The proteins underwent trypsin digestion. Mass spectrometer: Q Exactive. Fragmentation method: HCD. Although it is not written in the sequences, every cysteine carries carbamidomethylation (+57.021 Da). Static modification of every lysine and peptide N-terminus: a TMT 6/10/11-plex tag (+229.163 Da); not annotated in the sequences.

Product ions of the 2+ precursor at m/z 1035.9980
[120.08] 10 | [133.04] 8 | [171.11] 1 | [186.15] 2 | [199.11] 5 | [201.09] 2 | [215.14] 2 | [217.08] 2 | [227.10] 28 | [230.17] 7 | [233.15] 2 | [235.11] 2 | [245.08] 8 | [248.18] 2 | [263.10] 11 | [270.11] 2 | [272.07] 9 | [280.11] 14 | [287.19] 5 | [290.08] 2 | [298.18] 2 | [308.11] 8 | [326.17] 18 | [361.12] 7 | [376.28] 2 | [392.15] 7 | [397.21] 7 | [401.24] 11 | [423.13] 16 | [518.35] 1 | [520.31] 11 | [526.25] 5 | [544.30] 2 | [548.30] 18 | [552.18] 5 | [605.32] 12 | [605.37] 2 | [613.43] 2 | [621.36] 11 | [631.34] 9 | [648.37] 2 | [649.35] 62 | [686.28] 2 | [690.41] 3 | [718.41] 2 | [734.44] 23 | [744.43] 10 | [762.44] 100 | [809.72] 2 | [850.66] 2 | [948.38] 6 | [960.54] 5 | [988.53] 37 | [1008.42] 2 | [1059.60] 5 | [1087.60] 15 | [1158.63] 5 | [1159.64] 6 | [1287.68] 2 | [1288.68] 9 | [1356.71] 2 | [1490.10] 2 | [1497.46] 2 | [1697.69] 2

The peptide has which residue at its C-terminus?
Threonine, T.

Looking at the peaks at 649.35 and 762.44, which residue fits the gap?
The gap amounts to 113.09; the matching residue is leucine or isoleucine (L/I) at residue mass 113.08.

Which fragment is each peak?
233.15,y2
287.19,b1
401.24,b2
548.30,b3
649.35,b4
762.44,b5
988.53,b7
1087.60,b8
1158.63,b9
1287.68,b10
215.14,y2-H2O
631.34,b4-H2O
744.43,b5-H2O
520.31,a3
621.36,a4
734.44,a5
960.54,a7
1059.60,a8
171.11,int(VA)
199.11,int(PE-CO)
201.09,int(AE)
217.08,int(DE-CO)
227.10,int(PE)
235.11,int(FD-CO)
245.08,int(DE)
263.10,int(FD)
272.07,int(EC-H2O)
280.11,int(CF-CO)
290.08,int(EC)
308.11,int(CF)
326.17,int(PEV)
361.12,int(AEC)
392.15,int(FDE)
397.21,int(PEVA)
423.13,int(CFD)
526.25,int(PEVAE)
552.18,int(ECFD)
686.28,int(PEVAEC)
120.08,imm. F
133.04,imm. C(cam)
230.17,whole tag
1159.64,b9 M+1

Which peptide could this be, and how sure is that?
GNFTLPEVAECFDEIT
Estimated confidence: secure

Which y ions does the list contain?
y2.

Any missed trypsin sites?
No, none.

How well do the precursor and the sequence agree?
Theoretical m/z 1035.9982; mass error -0.2 ppm.

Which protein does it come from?
Heterogeneous nuclear ribonucleoprotein U (HNRNPU, Q00839), residues 638 to 653.